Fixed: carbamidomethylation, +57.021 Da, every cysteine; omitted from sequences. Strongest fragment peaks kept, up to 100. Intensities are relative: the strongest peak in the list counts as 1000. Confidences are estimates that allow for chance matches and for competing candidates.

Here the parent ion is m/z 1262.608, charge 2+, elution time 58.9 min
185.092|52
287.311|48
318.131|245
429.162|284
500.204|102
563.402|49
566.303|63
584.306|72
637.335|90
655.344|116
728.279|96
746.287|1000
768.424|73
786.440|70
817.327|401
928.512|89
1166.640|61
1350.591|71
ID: SLSAAATAIAAFVGFTEVAPTDDPSD (prob. 0.60)
Ion assignments: 185.092 -> int PS; 318.131 -> y3; 429.162 -> int PTDD; 584.306 -> b7-H2O; 655.344 -> b8-H2O; 728.279 -> y7-H2O; 746.287 -> y7; 768.424 -> b9-H2O; 786.440 -> b9; 817.327 -> y8; 928.512 -> b11; 1350.591 -> y13

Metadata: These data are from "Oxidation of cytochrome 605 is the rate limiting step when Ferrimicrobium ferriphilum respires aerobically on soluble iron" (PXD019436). Sample from Ferrimicrobium acidiphilum DSM 19497. Sample details: strain: DSM 19497; material: cells. Proteolysis: trypsin. Acquisition details: instrument Orbitrap Fusion, fragmentation HCD.